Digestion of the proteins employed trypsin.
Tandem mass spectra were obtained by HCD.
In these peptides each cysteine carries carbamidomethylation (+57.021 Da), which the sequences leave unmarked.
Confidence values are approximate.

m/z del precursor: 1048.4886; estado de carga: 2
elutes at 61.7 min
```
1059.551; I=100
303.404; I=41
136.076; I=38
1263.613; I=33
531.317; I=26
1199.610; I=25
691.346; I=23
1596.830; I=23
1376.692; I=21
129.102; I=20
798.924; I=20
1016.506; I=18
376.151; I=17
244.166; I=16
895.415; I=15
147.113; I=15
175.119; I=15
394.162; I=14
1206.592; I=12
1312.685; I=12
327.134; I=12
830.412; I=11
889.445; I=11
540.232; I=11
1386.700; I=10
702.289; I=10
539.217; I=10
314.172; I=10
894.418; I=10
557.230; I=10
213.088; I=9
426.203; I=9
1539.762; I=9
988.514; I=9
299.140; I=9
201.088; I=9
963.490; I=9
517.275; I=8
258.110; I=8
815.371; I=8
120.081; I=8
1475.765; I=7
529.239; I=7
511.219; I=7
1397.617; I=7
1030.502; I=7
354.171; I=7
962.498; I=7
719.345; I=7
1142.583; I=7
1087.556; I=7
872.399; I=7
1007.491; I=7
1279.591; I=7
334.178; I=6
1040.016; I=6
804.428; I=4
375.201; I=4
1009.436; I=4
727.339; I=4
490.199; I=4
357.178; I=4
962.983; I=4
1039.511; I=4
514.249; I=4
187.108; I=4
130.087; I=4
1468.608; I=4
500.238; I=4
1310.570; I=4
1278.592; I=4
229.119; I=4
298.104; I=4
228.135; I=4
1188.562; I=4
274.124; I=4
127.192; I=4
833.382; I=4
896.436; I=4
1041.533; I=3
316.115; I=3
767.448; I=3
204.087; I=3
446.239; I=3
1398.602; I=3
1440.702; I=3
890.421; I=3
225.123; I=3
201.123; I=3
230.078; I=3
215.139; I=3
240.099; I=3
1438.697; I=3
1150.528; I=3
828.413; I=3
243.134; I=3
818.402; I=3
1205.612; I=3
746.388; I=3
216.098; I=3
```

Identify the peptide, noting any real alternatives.
ETYYYLGM[+15.9949]PGTICPTSVK
Probability: 0.99

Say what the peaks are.
y1-H2O: 129.102
y1-NH3: 130.087
immonium Y: 136.076
y1: 147.113
internal-SV: 187.108
b2-H2O: 213.088
internal-TI: 215.139
internal-IC: 274.124
internal-YY-CO: 299.140
internal-YY: 327.134
internal-YLG: 334.178
b3-H2O: 376.151
b3: 394.162
internal-YYY: 490.199
y5: 531.317
b4-H2O: 539.217
b4: 557.230
y6: 691.346
b5-H2O: 702.289
y7: 804.428
b6-H2O: 815.371
b6: 833.382
y9: 962.498
y10-H2O: 1041.533
y10: 1059.551
y11-CH4SO: 1142.583
y11-H2O: 1188.562
y12-CH4SO: 1199.610
y11: 1206.592
y12: 1263.613
y13: 1376.692
y14-CH4SO: 1475.765
y14: 1539.762